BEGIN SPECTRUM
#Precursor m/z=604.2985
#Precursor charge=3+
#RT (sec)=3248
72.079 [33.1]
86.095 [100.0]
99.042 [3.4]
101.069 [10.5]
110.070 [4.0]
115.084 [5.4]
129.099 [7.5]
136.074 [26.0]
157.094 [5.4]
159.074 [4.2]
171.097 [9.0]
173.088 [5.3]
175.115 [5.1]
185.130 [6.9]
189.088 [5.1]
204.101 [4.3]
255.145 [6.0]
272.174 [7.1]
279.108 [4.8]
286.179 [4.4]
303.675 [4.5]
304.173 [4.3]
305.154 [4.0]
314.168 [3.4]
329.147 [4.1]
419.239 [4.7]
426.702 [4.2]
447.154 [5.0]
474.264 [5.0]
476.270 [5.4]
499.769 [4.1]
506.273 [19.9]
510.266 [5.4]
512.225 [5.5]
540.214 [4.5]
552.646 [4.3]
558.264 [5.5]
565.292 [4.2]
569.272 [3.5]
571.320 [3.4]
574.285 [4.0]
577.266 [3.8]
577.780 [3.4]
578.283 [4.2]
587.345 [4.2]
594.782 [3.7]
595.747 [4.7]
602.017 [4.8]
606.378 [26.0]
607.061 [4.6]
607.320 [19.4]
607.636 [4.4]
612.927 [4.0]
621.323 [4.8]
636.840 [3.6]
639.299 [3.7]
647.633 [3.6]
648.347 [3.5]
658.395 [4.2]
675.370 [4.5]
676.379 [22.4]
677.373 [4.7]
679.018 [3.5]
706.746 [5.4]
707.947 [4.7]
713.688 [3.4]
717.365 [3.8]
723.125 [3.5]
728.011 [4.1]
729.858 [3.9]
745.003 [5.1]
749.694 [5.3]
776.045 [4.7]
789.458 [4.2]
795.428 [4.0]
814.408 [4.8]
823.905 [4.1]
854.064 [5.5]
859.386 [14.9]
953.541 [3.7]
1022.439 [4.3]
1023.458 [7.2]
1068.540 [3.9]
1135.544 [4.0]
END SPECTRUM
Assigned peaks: 272.17 [y(2)] | 419.24 [y(3)] | 506.27 [y(4)] | 676.38 [y(6)] | 789.46 [y(7)] | 648.35 [y(11)(2+)] | 185.13 [b(2)] | 859.39 [b(8)] | 1022.44 [b(9)] | 1135.54 [b(10)] | 255.15 [y(2)-NH3] | 72.08 [immonium V] | 86.10 [immonium L/I] | 136.07 [immonium Y]
Potential peptides:
  LAAEMEVDYLAVSFPR (80%)

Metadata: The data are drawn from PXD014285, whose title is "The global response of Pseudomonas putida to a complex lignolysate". The biological source of the sample is Pseudomonas putida KT2440. The sample: strain: KT2440; material: cell pellet; time: 10 hours. Proteins were digested with trypsin. Spectrometer: 6550 iFunnel Q-TOF LC/MS.